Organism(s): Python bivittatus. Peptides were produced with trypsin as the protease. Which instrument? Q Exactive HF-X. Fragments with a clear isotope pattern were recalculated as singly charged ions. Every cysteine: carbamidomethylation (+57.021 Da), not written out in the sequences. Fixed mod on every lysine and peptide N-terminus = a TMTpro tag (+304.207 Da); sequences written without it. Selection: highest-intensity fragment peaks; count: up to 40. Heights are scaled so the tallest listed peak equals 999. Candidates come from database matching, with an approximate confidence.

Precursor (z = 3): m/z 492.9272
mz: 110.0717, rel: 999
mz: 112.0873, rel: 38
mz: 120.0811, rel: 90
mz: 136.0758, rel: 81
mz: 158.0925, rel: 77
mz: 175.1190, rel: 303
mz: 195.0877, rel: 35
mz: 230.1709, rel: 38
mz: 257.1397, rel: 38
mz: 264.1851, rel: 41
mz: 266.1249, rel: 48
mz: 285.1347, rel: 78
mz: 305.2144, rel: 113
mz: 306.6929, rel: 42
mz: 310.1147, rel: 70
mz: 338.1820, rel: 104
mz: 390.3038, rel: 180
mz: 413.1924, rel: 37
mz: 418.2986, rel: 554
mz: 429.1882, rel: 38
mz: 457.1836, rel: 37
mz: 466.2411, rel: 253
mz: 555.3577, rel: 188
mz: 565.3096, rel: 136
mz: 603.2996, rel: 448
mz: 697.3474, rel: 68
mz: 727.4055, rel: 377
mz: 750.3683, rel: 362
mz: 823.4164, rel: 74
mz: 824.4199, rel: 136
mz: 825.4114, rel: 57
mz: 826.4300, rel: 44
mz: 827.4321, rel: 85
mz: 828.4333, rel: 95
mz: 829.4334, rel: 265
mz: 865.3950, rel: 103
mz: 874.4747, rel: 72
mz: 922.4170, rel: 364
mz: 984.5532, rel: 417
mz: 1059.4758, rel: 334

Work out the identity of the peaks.
110.0717: immonium H; 112.0873: immonium R-NH3; 120.0811: immonium F; 136.0758: immonium Y; 158.0925: y1-NH3; 175.1190: y1; 195.0877: internal-HG; 257.1397: internal-FH-CO; 266.1249: internal-HQ; 285.1347: internal-FH; 305.2144: whole tag; 306.6929: b3²⁺; 310.1147: internal-HGD; 338.1820: y2; 390.3038: a1; 413.1924: internal-FHQ; 418.2986: b1; 429.1882: internal-HQY; 457.1836: internal-HGDF; 466.2411: y3; 555.3577: b2; 603.2996: y4; 727.4055: b4; 750.3683: y5; 865.3950: y6; 874.4747: b5; 922.4170: y7; 1059.4758: y8

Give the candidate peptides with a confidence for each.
{"IHGDFHQYR": 0.99}

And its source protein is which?
Complement C5 (C5, A0A9F5J254), residues 1324 to 1332.

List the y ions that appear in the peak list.
y1, y2, y3, y4, y5, y6, y7 and y8.